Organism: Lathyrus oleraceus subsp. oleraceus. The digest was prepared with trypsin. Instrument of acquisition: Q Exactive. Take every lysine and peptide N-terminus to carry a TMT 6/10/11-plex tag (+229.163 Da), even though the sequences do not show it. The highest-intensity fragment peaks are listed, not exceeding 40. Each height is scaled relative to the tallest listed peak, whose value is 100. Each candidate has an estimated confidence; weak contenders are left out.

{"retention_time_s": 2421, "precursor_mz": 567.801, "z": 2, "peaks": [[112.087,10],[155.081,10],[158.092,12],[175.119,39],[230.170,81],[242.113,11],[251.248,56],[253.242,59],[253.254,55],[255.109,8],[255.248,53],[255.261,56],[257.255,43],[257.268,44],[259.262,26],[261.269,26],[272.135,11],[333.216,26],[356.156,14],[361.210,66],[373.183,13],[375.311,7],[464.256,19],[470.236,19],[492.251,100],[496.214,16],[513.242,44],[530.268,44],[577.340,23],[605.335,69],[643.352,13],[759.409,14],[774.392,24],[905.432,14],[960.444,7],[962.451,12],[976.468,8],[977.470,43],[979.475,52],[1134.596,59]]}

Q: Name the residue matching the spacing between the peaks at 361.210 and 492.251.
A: The gap comes to 131.041. The residue that fits is methionine (M), residue mass 131.040.

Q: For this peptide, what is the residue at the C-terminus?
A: R = arginine.

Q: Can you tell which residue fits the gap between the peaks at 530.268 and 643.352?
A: The spacing of 113.084 matches leucine or isoleucine (L/I), whose residue mass is 113.084.

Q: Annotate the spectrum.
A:
175.119,y1
530.268,y5
643.352,y6
774.392,y7
361.210,b1
492.251,b2
605.335,b3
759.409,b5
158.092,y1-NH3
272.135,y2-NH3
513.242,y5-NH3
333.216,a1
464.256,a2
577.340,a3
1134.596,precursor
242.113,internal PGS
356.156,internal PGSN
112.087,imm R-NH3
230.170,whole tag

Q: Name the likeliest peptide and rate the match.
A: MMLPGSNR (secure)

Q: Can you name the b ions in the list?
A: b1, b2, b3 and b5.

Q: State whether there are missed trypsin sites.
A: Count: 0.

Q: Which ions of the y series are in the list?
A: y1, y5, y6 and y7.

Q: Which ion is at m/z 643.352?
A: The ion observed at m/z 643.352 is y6. It represents the last 6 residues (LPGSNR), charge 1+.